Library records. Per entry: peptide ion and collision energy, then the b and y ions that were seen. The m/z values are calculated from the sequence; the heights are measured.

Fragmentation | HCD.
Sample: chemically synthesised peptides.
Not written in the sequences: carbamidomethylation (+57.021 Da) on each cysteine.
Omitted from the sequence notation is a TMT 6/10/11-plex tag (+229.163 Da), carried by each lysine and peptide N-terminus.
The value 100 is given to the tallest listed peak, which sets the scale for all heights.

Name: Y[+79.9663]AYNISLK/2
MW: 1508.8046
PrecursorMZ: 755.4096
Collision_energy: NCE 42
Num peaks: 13
376.276 100 y1+
473.200 86 b1+
489.360 40 y2+
544.237 58 b2+
576.392 75 y3+
689.476 22 y4+
707.300 34 b3+
803.519 21 y5+
821.343 91 b4+
934.427 22 b5+
966.582 15 y6+
1021.459 8 b6+
1037.619 11 y7+

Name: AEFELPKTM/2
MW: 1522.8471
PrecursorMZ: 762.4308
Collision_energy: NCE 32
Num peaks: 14
301.207 17 b1+
430.250 29 b2+
577.318 13 b3+
608.364 4 y3+
637.381 34 b7++
687.905 30 b8++
705.417 100 y4+
706.361 60 b4+
818.501 29 y5+
819.445 74 b5+
916.498 3 b6+
947.543 14 y6+
1094.612 22 y7+
1223.654 16 y8+

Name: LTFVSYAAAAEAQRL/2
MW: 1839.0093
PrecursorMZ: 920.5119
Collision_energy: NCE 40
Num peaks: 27
132.102 3 y1+
288.203 12 y2+
343.254 100 b1+
416.262 6 y3+
444.302 90 b2+
487.299 46 y4+
591.370 63 b3+
616.341 6 y5+
687.378 7 y6+
690.439 40 b4+
758.416 8 y7+
777.471 39 b5+
829.453 9 y8+
854.965 3 b14++
900.490 11 y9+
940.534 14 b6+
1011.571 19 b7+
1063.553 10 y10+
1082.608 13 b8+
1150.585 23 y11+
1153.646 7 b9+
1224.683 3 b10+
1249.654 11 y12+
1353.725 1 b11+
1396.722 12 y13+
1497.770 17 y14+
1552.821 2 b13+

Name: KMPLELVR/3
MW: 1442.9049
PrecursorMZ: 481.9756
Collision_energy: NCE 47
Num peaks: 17
175.119 100 y1+
274.187 9 y2+
294.218 42 b1++
315.203 2 y5++
359.738 49 b2++
387.271 24 y3+
408.264 15 b3++
464.806 34 b4++
516.314 13 y4+
529.328 28 b5++
587.428 14 b1+
629.398 8 y5+
718.469 5 b2+
726.451 21 y6+
857.491 8 y7+
928.605 2 b4+
1057.648 2 b5+

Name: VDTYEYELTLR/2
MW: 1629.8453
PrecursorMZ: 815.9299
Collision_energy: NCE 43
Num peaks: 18
175.119 100 y1+
288.203 18 y2+
329.239 31 b1+
389.251 10 y3+
444.266 68 b2+
502.335 27 y4+
545.313 32 b3+
631.377 4 y5+
708.377 20 b4+
794.441 12 y6+
837.419 54 b5+
923.483 2 y7+
1000.482 14 b6+
1086.547 3 y8+
1129.525 11 b7+
1187.594 11 y9+
1242.609 1 b8+
1302.621 3 y10+

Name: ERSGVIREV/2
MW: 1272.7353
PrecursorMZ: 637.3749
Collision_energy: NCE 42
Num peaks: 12
359.213 41 b1+
403.230 30 y3+
436.264 19 b6++
458.272 59 y8++
514.314 93 b7++
515.314 63 b2+
516.314 26 y4+
578.835 100 b8++
672.404 30 y6+
758.436 22 b5+
759.436 81 y7+
871.520 41 b6+